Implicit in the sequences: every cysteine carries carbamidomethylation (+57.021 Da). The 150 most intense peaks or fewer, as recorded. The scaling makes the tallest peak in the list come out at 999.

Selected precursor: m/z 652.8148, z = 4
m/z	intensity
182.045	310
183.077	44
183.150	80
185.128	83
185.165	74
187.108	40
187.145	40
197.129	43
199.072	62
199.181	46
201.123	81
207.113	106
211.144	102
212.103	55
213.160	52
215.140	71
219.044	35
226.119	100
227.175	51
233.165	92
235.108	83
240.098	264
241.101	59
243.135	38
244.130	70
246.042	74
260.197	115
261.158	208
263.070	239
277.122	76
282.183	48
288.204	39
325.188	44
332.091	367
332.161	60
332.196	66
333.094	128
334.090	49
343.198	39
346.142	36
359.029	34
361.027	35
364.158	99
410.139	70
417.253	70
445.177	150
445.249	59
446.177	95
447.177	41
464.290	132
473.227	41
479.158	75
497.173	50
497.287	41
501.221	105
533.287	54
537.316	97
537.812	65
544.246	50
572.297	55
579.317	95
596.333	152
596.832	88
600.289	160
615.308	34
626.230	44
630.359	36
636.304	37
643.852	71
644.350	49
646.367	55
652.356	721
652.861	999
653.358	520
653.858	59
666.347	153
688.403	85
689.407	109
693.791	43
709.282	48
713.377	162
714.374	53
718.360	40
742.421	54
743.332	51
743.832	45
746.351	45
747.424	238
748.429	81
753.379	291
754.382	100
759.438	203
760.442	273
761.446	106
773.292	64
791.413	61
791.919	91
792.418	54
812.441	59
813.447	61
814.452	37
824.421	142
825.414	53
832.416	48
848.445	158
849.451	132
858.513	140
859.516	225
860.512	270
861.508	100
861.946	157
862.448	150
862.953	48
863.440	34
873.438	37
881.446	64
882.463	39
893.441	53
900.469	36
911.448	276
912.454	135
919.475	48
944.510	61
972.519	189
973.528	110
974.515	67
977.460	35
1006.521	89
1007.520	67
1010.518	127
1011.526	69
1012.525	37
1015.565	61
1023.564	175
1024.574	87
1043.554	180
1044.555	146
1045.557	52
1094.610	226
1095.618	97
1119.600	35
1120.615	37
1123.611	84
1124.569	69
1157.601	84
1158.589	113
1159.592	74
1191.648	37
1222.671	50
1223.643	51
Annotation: 199.07 = b2-CH4SO, 260.20 = y2, 263.07 = b2, 346.14 = b3-CH4SO, 410.14 = b3, 464.29 = y4, 479.16 = b4-H2O, 497.17 = b4, 501.22 = PEHH internal, 579.32 = y5, 600.29 = PEHHV internal, 626.23 = b5-H2O, 666.35 = y6, 693.79 = b11(2+), 709.28 = b6-CH4SO, 713.38 = PEHHVI internal, 714.37 = PEHHVI internal 13C, 743.33 = b12(2+), 743.83 = b12(2+) 13C, 753.38 = y7, 754.38 = y7 13C, 824.42 = y8, 861.95 = y16(2+), 862.45 = y16(2+) 13C, 862.95 = y16(2+) 13C2, 893.44 = y9-H2O, 911.45 = y9, 912.45 = y9 13C, 1010.52 = y10, 1011.53 = y10 13C, 1012.53 = y10 13C2, 1123.61 = y11, 1222.67 = y12
ID: DM[Oxidation]FSFEIPEHHVIVSASSDGFIK, probability 99%
Elemental formula: C118H174N28O37S
Explained intensity: 22%
Bonds covered: 14 of 22
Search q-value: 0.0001
Taxon: Homo sapiens
Precursor neutral mass: 2607.230 Da
Order not shown by the fragments: D1-M2, F5-I7, P8-H11, G20-F21, I22-K23
Another precursor seems to contribute: LPAYLTIQMVR [z=2] - 211.14 = b2, 282.18 = b3, 445.25 = b4, 533.29 = y4, 646.37 = y5, 747.42 = y6, 1023.56 = y8, 1094.61 = y9

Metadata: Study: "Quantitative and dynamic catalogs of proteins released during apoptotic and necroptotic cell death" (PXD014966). Species: Homo sapiens. Sample details: time: 7 h; method: label-free. The digesting enzyme was trypsin. Fragmentation mode: HCD.